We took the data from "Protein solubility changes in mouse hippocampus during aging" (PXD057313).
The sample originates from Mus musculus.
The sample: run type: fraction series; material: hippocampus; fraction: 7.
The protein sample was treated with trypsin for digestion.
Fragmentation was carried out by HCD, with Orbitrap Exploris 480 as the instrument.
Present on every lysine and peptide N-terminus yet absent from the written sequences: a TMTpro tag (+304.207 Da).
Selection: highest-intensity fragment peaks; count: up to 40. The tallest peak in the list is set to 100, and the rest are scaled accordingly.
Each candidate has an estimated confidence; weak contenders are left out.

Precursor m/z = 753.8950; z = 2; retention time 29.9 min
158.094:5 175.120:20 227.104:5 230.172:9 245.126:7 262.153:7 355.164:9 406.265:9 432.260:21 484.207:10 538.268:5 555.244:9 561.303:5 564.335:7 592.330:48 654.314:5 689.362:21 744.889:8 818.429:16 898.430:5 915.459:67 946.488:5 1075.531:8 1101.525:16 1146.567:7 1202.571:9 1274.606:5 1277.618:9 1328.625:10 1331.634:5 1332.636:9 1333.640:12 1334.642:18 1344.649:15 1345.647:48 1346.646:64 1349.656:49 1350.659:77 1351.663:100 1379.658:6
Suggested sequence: TGEPEQEAVSR
Estimated confidence: 0.99
PTMs: only the fixed ones | Molecular formula: C56[13C]7H104N16[15N]2O24 | Monoisotopic mass: 1505.7646 Da | Error: +7.2 ppm | Bonds covered: 8 of 10 | Protein match: Drebrin-like protein (Dbnl, Q62418) | Residues: 240-250 | Species: Mus musculus | Observed mass: 1505.775 Da | Order not shown by the fragments: G2-E3, P4-E5
Peak assignments: 915.459 is y8, 592.330 is b3, 432.260 is y4, 689.362 is y6, 175.120 is y1, 818.429 is b5, 1101.525 is y10, 484.207 is internal-EPEQ, 406.265 is b1, 555.244 is internal-PEQEA, 355.164 is internal-PEQ, 744.889 is p-H2O(2+), 1075.531 is b7, 564.335 is a3, 1146.567 is b8, 262.153 is y2, 245.126 is y2-NH3, 654.314 is internal-PEQEAV, 561.303 is y5, 946.488 is b6, 158.094 is y1-NH3, 898.430 is y8-NH3